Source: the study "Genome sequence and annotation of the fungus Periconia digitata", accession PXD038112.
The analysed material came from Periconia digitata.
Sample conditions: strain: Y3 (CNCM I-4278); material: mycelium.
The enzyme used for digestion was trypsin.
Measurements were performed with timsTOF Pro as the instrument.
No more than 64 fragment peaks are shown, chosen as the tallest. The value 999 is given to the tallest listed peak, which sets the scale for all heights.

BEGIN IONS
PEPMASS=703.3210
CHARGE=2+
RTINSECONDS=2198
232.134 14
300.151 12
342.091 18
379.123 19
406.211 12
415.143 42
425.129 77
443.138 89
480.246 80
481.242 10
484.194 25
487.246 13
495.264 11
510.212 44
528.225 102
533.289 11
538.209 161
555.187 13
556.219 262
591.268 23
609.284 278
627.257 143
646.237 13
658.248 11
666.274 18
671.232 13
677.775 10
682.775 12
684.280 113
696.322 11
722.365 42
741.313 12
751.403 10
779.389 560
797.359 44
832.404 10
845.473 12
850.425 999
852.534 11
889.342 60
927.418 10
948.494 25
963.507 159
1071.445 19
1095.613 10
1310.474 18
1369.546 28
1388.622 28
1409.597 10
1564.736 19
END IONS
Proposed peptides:
1. [-17.0265]-QDDTIAGIEGEFK | firm
Modified residues: cyclisation to pyroglutamate on the N-terminus | Elemental formula: C61H92N14O24 | Theoretical neutral mass: 1404.6409 Da | Share of listed intensity explained: 86% | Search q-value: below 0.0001 | Source protein: Uncharacterized protein (PDIGIT_LOCUS7175, A0A9W4UFV2) | Protein positions: 218-230 | Precursor neutral mass: 1404.627 Da | Residues the ladder does not order: Q1-D3, G10-K13
Peaks accounted for: [(850.43, "y8"), (779.39, "y7"), (609.28, "y5"), (556.22, "b5"), (538.21, "b5-18"), (963.51, "y9"), (627.26, "b6"), (684.28, "b7"), (528.23, "a5"), (443.14, "b4"), (480.25, "y4"), (425.13, "b4-18"), (797.36, "b8"), (415.14, "a4"), (722.37, "y6"), (591.27, "y5-18"), (342.09, "b3"), (666.27, "b7-18"), (300.15, "internal-GIE")]